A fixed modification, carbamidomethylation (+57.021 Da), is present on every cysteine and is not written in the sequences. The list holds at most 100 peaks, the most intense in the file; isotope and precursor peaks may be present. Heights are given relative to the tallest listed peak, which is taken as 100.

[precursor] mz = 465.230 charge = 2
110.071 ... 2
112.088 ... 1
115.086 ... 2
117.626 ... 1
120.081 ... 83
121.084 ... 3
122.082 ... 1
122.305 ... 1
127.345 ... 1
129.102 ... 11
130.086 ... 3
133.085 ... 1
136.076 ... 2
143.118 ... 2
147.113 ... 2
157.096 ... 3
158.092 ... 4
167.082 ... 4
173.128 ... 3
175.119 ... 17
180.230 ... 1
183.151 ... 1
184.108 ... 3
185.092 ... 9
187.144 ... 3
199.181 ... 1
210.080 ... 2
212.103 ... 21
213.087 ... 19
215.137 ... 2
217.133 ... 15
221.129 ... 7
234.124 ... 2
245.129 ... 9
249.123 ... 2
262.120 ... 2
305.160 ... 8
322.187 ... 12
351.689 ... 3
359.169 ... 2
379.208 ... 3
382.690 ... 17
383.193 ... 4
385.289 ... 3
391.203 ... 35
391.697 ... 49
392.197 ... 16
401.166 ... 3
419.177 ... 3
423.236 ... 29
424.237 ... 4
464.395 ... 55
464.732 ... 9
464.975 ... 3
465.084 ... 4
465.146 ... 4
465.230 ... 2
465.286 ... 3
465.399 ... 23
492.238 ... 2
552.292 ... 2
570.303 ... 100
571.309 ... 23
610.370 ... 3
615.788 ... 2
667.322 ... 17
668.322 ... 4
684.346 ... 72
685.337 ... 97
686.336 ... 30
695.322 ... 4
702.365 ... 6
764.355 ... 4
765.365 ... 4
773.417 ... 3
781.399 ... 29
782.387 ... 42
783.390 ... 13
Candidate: FPN(deam)FTFR (very high)
PTMs: deamidation on N3
Elemental formula: C46H60N10O11
Bond coverage: 6 of 6
Precursor neutral mass: 928.445 Da
Residues whose order the peaks leave open: none
Labelled peaks:
* 112.088 = imm. R-NH3
* 120.081 = imm. F
* 121.084 = imm. F iso1
* 158.092 = y1-NH3
* 175.119 = y1
* 185.092 = internal PN(deam)-CO
* 213.087 = internal PN(deam)
* 217.133 = a2
* 221.129 = internal FT-CO
* 245.129 = b2
* 249.123 = internal FT
* 305.160 = y2-NH3
* 322.187 = y2
* 382.690 = y6-H2O²⁺
* 383.193 = y6-H2O²⁺ iso1
* 391.697 = y6²⁺
* 392.197 = y6²⁺ iso1
* 423.236 = y3
* 424.237 = y3 iso1
* 465.230 = precursor²⁺
* 552.292 = y4-H2O
* 570.303 = y4
* 571.309 = y4 iso1
* 667.322 = y5-H2O
* 668.322 = y5-H2O iso1
* 685.337 = y5
* 686.336 = y5 iso1
* 782.387 = y6
* 783.390 = y6 iso1

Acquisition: Sample: Homo sapiens. The peptides come from proteins digested with trypsin. MS2 fragmentation method: HCD.